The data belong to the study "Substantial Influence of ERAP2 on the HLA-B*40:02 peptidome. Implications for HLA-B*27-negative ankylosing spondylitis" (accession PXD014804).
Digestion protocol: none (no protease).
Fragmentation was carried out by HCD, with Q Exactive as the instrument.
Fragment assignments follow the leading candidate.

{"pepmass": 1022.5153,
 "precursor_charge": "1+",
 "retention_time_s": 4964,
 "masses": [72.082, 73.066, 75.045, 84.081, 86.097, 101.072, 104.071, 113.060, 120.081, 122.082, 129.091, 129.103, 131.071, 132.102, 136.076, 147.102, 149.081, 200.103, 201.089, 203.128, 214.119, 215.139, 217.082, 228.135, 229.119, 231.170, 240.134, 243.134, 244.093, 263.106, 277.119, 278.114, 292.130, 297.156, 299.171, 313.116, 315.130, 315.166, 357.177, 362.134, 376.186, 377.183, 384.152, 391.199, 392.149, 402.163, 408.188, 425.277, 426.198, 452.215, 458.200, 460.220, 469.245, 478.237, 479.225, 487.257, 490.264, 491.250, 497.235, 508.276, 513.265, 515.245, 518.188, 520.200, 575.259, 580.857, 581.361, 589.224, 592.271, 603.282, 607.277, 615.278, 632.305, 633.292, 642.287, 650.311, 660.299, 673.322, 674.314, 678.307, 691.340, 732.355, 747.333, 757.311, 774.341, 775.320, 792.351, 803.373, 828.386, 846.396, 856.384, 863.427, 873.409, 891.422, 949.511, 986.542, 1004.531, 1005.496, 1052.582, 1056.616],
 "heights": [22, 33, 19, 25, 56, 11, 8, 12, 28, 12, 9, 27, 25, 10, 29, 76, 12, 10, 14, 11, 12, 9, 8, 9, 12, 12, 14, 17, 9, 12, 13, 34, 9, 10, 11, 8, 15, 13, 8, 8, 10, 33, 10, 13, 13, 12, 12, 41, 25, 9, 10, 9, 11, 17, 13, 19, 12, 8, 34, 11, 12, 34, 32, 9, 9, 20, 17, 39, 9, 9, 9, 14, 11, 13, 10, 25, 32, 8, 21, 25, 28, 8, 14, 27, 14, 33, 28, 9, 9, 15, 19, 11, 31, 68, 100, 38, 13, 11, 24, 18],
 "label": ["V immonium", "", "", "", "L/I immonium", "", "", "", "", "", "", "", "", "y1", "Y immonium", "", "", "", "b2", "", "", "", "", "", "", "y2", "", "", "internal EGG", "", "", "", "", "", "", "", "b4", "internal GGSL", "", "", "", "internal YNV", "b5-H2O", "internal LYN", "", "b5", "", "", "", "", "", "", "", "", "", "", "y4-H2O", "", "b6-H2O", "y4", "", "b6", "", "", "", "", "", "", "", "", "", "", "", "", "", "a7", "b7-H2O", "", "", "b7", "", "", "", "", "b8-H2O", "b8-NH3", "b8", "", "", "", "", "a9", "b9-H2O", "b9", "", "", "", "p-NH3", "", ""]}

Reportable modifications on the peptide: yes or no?
Negative.

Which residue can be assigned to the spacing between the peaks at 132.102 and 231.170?
A residue mass of 99.068, that of valine (V), matches the observed gap of 99.068.

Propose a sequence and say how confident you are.
AEGGSLYNVL [very high]